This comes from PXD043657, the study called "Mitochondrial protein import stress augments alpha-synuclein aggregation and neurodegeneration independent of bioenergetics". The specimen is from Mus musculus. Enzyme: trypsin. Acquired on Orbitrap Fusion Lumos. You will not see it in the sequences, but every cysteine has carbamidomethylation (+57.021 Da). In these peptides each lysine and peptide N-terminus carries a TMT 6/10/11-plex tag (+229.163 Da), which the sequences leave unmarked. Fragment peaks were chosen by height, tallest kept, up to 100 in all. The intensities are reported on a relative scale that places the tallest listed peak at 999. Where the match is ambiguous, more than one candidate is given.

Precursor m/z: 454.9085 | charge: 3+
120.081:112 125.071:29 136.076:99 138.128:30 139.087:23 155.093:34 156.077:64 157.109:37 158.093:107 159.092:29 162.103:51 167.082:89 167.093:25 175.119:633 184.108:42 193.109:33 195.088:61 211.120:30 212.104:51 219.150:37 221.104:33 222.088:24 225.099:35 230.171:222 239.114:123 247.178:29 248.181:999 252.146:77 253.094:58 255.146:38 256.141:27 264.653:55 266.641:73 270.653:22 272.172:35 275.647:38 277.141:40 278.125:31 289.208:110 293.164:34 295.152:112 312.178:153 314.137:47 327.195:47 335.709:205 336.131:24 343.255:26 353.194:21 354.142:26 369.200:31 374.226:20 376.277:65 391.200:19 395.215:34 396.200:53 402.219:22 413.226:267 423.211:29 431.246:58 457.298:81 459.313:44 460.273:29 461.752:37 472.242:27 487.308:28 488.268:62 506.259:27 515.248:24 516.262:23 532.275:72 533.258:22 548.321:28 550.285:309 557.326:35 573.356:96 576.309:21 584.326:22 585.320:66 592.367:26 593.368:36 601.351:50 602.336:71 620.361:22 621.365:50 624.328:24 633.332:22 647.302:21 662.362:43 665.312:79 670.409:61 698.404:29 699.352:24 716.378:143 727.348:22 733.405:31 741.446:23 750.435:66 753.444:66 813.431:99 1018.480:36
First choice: PNSGLDHTHR
Probability correct: 0.99
Elemental formula: C54[13C]4H92N19[15N]O18
Theoretical neutral mass: 1361.7003 Da
Error: +2.5 ppm
Bond coverage: 6 of 9
Species: Mus musculus
Observed mass: 1361.704 Da
Identified fragments: 175.119 y1 | 312.178 y2 | 413.226 y3 | 550.285 y4 | 275.647 y4++ | 665.312 y5 | 585.320 b4 | 698.404 b5 | 813.431 b6 | 157.109 y1-H2O | 158.093 y1-NH3 | 295.152 y2-NH3 | 395.215 y3-H2O | 396.200 y3-NH3 | 532.275 y4-H2O | 533.258 y4-NH3 | 266.641 y4-H2O++ | 647.302 y5-H2O | 1018.480 y9-H2O | 557.326 a4 | 670.409 a5 | 336.131 int. DHT-H2O | 354.142 int. DHT | 230.171 tag ion